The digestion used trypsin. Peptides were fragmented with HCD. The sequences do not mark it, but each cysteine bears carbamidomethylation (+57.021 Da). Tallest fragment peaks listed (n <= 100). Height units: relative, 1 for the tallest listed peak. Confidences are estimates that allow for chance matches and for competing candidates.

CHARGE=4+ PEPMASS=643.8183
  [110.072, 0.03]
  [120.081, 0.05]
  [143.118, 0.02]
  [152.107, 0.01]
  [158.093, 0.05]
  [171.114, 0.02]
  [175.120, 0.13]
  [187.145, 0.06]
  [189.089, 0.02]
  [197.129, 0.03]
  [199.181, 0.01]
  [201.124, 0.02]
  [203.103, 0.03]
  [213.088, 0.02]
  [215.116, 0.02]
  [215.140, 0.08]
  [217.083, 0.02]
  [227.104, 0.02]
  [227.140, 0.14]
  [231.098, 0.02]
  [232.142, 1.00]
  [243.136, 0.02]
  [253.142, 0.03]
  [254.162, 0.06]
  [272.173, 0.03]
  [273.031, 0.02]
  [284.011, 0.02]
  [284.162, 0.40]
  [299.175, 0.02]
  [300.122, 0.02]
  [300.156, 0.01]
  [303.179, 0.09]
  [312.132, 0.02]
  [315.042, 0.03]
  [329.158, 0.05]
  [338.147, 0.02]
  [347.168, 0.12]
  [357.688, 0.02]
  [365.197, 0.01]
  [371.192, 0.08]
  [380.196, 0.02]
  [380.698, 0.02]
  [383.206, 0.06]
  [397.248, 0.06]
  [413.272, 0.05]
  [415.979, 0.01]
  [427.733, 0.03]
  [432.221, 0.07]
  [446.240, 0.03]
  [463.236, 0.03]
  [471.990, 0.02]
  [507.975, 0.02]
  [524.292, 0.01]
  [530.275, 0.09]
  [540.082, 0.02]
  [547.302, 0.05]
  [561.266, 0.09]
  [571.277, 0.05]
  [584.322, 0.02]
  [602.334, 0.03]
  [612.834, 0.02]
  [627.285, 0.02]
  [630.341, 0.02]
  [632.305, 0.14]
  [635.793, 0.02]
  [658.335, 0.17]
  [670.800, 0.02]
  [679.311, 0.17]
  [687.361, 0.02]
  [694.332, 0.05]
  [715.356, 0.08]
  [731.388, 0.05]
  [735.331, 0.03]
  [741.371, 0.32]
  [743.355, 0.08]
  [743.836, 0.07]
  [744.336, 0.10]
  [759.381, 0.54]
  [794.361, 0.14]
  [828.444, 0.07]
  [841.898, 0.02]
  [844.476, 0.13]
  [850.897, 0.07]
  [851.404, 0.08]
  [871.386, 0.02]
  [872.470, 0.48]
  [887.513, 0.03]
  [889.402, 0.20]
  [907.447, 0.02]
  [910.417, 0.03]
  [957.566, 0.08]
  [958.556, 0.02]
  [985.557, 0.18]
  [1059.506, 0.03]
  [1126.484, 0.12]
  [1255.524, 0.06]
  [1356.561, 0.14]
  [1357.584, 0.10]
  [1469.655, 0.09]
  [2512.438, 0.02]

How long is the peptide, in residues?
22 residues.

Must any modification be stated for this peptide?
Yes, it carries deamidation on N20.

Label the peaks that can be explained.
y2 at 232.142, b6 at 759.381, b7 at 872.470, b6-H2O at 741.371, b8 at 985.557, b5 at 658.335, y12^2 at 679.311, y14^2 at 794.361, y1 at 175.120, a7 at 844.476, y3 at 347.168, y13^2+i at 744.336, y13-NH3 at 1469.655, b4 at 530.275, b6-H2O^2 at 371.192, y15^2+i at 851.404, int. TL at 215.140, y13^2 at 743.836, y15^2 at 850.897, b3 at 383.206, b2 at 254.162, int. TL-CO at 187.145, y1-NH3 at 158.093, imm. F at 120.081, y10^2 at 571.277, y6 at 731.388, y3-H2O at 329.158, int. TE-CO at 203.103, y8^2 at 463.236, imm. H at 110.072, y13-NH3^2 at 735.331, b7-H2O^2 at 427.733, y5 at 602.334, int. TL-H2O at 197.129, y4 at 446.240, y2-NH3 at 215.116, int. TE-H2O at 213.088, y15-H2O^2 at 841.898, y16^2 at 907.447, int. TE at 231.098, y12-NH3^2 at 670.800, y11-NH3^2 at 627.285, int. PE at 227.104, a5 at 630.341, y6-NH3^2 at 357.688, y11^2 at 635.793, int. ES-CO at 189.089, b6^2 at 380.196, int. ES at 217.083, b3-H2O at 365.197

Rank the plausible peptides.
RPEFQTLLTESESEHGERVN(deam)GR
Estimated probability: 99%

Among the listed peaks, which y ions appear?
y1, y2, y3, y4, y5, y6, y8, y10, y11, y12, y13, y14, y15 and y16.

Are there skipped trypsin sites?
1; cleavage was missed after R18.